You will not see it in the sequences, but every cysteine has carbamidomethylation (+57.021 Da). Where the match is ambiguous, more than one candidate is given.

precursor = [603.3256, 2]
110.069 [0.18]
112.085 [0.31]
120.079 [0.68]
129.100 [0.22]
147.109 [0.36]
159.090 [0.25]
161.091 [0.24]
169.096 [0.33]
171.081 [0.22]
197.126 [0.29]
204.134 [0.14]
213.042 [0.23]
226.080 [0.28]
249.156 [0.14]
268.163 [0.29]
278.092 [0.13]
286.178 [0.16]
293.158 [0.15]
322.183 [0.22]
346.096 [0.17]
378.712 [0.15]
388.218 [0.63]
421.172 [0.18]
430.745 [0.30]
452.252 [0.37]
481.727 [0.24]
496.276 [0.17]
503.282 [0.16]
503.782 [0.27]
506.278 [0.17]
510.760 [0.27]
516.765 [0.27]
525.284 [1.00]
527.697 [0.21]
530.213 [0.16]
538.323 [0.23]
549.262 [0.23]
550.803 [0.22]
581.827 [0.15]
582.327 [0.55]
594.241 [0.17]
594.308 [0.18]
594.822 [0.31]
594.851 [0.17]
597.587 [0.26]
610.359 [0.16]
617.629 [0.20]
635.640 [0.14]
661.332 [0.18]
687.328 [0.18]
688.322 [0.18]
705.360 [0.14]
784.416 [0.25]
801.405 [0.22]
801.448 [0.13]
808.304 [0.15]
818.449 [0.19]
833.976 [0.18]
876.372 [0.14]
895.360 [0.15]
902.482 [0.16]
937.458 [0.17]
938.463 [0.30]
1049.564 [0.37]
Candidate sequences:
#1 GVFTK(carb)ELPSGK - low
What each peak is: 204.134 is y2; 388.218 is y4; 801.448 is y7; 902.482 is y8; 1049.564 is y9; 525.284 is y9++; 705.360 is b6; 818.449 is b7; 784.416 is y7-NH3; 516.765 is y9-NH3++; 688.322 is b6-NH3; 801.405 is b7-NH3; 129.100 is a2; 594.822 is p-NH3++; 120.079 is immonium F

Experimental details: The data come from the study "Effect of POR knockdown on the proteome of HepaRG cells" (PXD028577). The sample was sourced from Homo sapiens. Proteomic effects of CRISPR/Cas9-mediated POR knockdown in the human hepatic cell line HepaRG were studied. Two independent POR knockdown lines were compared with a vector control line using label-free LC-MS/MS, with three biological replicates each. Conditions of this sample: strain: HepaRG; material: differentiated HepaRG cells; genotype: vector control. The protease used was trypsin. Measured on 6550 iFunnel Q-TOF LC/MS.